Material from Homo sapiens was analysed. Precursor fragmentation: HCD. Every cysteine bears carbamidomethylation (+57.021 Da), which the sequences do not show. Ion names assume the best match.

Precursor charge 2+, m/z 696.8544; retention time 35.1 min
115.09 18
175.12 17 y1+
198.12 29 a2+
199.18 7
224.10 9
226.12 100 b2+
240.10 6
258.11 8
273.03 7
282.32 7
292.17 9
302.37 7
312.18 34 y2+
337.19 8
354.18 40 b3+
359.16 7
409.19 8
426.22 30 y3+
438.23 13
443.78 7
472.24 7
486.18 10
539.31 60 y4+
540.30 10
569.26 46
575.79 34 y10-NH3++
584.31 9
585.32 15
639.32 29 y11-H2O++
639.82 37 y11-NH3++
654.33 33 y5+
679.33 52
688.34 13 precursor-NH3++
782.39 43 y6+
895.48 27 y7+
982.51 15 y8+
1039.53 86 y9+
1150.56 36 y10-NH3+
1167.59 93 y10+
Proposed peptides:
1. PQQGSIQDINHR (99%)
Modifications: none | Elemental formula: C57H93N21O20 | Theoretical neutral mass: 1391.6906 Da | Matched intensity: 73% | Protein's organism: Homo sapiens | Observed mass: 1391.694 Da | Order taken from the database: P1-Q2